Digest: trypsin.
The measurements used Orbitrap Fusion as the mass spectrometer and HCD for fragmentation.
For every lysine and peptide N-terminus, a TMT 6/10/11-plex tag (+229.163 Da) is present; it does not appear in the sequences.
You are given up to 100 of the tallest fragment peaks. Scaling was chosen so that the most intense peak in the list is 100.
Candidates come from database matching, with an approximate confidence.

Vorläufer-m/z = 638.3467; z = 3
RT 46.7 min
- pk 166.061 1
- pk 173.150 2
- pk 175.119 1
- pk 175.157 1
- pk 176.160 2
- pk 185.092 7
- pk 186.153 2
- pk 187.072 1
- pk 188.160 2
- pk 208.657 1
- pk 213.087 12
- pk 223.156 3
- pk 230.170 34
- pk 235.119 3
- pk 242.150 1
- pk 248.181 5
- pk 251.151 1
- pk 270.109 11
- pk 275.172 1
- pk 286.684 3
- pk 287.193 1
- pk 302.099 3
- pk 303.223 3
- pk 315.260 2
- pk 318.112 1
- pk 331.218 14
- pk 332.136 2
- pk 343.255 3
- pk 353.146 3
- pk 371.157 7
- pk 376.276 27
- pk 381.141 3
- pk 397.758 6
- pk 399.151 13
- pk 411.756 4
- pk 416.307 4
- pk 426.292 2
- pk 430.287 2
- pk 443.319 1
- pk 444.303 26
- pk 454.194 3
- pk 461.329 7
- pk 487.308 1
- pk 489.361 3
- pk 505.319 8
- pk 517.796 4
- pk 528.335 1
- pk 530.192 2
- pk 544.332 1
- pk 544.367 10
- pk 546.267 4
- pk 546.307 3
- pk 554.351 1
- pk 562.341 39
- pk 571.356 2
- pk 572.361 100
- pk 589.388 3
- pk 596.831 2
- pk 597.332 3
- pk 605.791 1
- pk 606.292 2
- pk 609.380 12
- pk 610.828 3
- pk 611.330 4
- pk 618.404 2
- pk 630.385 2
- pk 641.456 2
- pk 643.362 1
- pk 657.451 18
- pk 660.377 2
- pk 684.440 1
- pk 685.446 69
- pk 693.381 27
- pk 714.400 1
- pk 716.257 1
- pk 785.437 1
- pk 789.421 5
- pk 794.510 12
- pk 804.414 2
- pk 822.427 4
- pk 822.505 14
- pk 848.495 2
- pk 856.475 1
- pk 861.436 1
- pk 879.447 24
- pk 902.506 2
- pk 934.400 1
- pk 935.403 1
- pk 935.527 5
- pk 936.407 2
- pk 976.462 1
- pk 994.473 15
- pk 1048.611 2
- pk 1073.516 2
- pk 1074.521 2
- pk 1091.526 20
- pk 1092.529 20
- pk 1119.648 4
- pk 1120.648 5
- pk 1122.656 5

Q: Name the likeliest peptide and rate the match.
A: TIQLHPDGEMGEK (prob. 99%)

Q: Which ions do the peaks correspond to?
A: 572.361 b(3); 685.446 b(4); 562.341 y(3); 230.170 cleaved tag; 376.276 y(1); 693.381 y(4); 444.303 b(2); 879.447 y(6); 1092.529 y(8) iso1; 1091.526 y(8); 657.451 a(4); 994.473 y(7); 822.505 b(5); 331.218 b(1); 399.151 internal PDGE; 794.510 a(5); 213.087 internal PD; 270.109 internal PDG; 544.367 a(3); 505.319 y(2); 185.092 internal PD-CO; 546.267 y(8)++; 411.756 b(5)++; 416.307 a(2); 517.796 b(7)++; 822.427 y(5); 611.330 b(9)++ iso1; 610.828 b(9)++; 302.099 internal DGE; 303.223 a(1); 235.119 internal HP; 546.307 b(8)++; 223.156 internal LH-CO; 606.292 y(9)-H2O++ iso1; 1074.521 y(8)-H2O iso1; 426.292 b(2)-H2O; 530.192 internal PDGEM; 804.414 y(5)-H2O; 1073.516 y(8)-H2O; 976.462 y(7)-H2O; 605.791 y(9)-H2O++; 861.436 y(6)-H2O; 242.150 internal IQ; 187.072 internal GE; 487.308 y(2)-H2O; 544.332 y(3)-H2O; 554.351 b(3)-H2O; 251.151 internal LH; 318.112 internal GEM

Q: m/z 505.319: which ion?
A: The signal at m/z 505.319 is annotated y(2): the last 2 residues (EK), charge 1+.

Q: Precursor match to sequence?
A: The expected m/z is 638.3449, making the error +2.8 ppm.

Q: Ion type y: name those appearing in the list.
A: y1, y2, y3, y4, y5, y6, y7 and y8.